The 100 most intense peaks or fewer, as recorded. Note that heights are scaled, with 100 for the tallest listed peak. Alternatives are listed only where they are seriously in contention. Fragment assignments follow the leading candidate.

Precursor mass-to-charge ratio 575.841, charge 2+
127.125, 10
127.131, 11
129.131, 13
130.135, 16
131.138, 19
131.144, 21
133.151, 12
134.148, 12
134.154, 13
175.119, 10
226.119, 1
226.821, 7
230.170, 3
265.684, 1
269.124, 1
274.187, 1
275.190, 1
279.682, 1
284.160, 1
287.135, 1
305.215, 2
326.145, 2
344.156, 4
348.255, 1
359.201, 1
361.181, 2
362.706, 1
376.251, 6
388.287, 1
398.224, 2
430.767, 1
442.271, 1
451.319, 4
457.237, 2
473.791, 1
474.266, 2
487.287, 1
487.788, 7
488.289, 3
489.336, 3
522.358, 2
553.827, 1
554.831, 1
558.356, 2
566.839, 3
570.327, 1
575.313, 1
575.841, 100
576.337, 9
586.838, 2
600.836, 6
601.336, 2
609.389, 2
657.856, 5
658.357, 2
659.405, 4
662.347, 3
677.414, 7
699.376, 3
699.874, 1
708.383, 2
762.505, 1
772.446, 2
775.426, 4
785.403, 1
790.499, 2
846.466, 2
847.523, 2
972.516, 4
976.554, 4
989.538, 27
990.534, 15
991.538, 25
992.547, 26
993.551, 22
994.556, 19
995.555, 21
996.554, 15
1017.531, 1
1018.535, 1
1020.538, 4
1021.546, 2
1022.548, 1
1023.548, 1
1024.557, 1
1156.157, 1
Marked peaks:
175.119,y1+
361.181,y3+
474.266,y4+
662.347,y6+
775.426,y7+
376.251,b1+
489.336,b2+
677.414,b4+
790.499,b5+
847.523,b6+
976.554,b7+
287.135,y2-NH3+
344.156,y3-NH3+
457.237,y4-NH3+
558.356,b3-H2O+
659.405,b4-H2O+
348.255,a1+
762.505,a5+
566.839,precursor-H2O++
575.841,precursor++
305.215,whole tag
127.125,reporter ion
127.131,reporter ion
129.131,reporter ion
130.135,reporter ion
131.138,reporter ion
131.144,reporter ion
133.151,reporter ion
134.148,reporter ion
134.154,reporter ion
576.337,precursor++ isotope
Match: [TMTpro]-ALSTLGER
P(correct): 99%
Close rivals: n/a
Modifications: a TMTpro tag on the N-terminus; Elemental formula: C43[13C]7H88N12[15N]2O16; Theoretical neutral mass: 1149.6678 Da; Intensity explained: 53%; Cleavages seen: 6 of 7; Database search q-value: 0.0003; Precursor neutral mass: 1149.667 Da; Residues whose order the peaks leave open: S3-T4

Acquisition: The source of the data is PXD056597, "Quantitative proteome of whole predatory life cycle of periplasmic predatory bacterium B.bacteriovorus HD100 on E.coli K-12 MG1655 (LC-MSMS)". organism=Bdellovibrio bacteriovorus HD100. The sample: strain: HD100 and K-12 MG1655; material: cell pellet; genotype: wild type; medium: Ca/HEPES buffer. Cleaved with trypsin. Measurements were performed with Orbitrap Fusion Lumos as the instrument.